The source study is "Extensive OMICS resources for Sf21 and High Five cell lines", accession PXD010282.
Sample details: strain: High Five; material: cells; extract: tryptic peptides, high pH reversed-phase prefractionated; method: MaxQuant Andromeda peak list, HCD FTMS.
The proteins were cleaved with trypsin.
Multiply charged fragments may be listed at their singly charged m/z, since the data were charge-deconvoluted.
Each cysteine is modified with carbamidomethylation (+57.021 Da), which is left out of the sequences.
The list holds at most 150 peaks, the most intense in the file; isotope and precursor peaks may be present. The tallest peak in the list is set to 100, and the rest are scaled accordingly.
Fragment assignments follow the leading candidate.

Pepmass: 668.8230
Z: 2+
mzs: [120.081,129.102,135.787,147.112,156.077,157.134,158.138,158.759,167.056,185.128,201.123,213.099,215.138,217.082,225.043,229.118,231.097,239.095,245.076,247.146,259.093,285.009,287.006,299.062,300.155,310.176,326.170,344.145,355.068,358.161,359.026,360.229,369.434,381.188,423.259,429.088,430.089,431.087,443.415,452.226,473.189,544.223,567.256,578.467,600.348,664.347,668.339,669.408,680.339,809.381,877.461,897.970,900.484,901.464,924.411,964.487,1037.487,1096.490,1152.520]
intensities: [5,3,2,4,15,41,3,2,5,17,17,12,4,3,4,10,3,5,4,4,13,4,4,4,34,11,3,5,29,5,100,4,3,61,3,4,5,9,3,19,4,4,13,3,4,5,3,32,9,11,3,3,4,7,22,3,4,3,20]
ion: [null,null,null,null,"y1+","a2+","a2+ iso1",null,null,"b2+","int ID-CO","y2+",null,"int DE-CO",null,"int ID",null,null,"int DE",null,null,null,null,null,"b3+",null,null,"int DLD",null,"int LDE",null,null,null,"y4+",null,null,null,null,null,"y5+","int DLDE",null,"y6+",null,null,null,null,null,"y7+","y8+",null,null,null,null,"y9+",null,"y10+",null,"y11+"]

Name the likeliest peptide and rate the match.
{"AIDLDELDAPAGH": "99%"}

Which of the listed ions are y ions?
y1, y2, y4, y5, y6, y7, y8, y9, y10 and y11.

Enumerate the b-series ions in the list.
b2 and b3.

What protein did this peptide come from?
Uncharacterized protein LOC113498483 isoform X1 (LOC113498483, A0A7E5W108, Trichoplusia ni), residues 496 to 508.